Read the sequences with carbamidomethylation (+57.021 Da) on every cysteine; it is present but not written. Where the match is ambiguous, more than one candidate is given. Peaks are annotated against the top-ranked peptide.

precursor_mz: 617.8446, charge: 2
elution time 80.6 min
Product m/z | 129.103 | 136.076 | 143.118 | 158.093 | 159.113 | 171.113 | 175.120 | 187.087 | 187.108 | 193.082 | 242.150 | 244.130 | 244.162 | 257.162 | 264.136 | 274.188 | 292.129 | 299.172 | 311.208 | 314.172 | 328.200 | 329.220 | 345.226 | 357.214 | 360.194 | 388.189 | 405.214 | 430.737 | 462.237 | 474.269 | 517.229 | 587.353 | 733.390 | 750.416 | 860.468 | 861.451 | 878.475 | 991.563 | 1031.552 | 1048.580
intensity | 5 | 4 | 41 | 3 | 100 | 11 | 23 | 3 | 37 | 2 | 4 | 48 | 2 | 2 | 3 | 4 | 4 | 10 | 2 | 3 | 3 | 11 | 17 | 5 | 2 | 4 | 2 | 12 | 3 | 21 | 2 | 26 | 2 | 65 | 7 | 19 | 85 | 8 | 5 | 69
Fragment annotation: 175.120 y1 +R; 274.188 y2 +V; 345.226 y3 +A; 474.269 y4 +E; 587.353 y5 +I; 750.416 y6 +Y; 878.475 y7 +Q; 991.563 y8 +I; 1048.580 y9 +G; 187.108 b2 +SV; 244.130 b3 +G; 357.214 b4 +I; 158.093 y1-NH3; 257.162 y2-NH3; 328.200 y3-NH3; 733.390 y6-NH3; 860.468 y7-H2O; 861.451 y7-NH3; 430.737 y7-H2O++; 1031.552 y9-NH3; 159.113 a2; 329.220 a4; 143.118 int. GI-CO; 171.113 int. GI; 242.150 int. IQ; 264.136 int. QY-CO; 292.129 int. QY; 299.172 int. GIQ; 314.172 int. IEA; 405.214 int. IQY; 462.237 int. GIQY; 136.076 imm Y
Best hit: SVGIQYIEAVR
Estimated probability: 99%
PTMs: none; Theoretical neutral mass: 1233.6717 Da; Mass error: +2.4 ppm; Intensity explained: 97%; Bond coverage: 9 of 10; Measured neutral mass: 1233.675 Da; Residues whose order the peaks leave open: S1-V2

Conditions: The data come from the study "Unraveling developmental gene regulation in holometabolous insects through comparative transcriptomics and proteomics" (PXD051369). The sample originates from Bombyx mori. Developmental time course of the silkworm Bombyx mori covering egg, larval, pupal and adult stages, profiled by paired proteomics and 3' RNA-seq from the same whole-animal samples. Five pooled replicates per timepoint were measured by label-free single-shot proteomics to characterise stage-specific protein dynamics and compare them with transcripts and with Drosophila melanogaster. Protease for the digest: trypsin. Run on Orbitrap Exploris 480, fragmented with HCD.